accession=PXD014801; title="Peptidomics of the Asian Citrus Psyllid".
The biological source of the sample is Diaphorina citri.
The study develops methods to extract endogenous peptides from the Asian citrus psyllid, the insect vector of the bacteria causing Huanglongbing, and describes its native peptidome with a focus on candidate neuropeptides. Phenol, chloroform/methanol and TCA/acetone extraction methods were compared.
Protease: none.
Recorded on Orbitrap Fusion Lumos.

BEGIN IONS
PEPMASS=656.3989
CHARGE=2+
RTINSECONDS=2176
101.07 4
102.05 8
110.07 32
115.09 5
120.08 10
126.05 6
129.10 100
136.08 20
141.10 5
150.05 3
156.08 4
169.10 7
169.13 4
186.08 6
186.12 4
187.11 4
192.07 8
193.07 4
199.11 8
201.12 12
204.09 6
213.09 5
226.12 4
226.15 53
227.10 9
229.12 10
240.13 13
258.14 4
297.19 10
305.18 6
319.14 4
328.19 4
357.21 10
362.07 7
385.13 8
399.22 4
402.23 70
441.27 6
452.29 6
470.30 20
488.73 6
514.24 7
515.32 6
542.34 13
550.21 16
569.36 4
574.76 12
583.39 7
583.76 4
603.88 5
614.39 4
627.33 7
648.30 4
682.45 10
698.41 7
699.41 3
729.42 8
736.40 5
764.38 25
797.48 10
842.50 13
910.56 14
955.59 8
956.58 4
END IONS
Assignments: 305.18 (y3) | 402.23 (y4) | 515.32 (y5) | 614.39 (y6) | 729.42 (y7) | 842.50 (y8) | 955.59 (y9) | 542.34 (y10^2) | 229.12 (b2) | 357.21 (b3) | 470.30 (b4) | 583.39 (b5) | 698.41 (b6) | 797.48 (b7) | 910.56 (b8) | 603.88 (b11^2) | 452.29 (b4-18) | 201.12 (a2) | 297.19 (int. PKA) | 328.19 (int. LDV) | 441.27 (int. ILDV) | 102.05 (immonium E)
Proposed peptide: VEKILDVIPKAS
How sure: 99%
Not ruled out: none found
PTMs: none; Theoretical neutral mass: 1310.7810 Da; Precursor error: +1.7 ppm; Share of listed intensity explained: 36%; From protein: Adenylate kinase isoenzyme 1-like (LOC103520645, A0A1S3DKY6); Protein positions: 112-123; Organism: Diaphorina citri; Order not shown by the fragments: V1-E2, K10-A11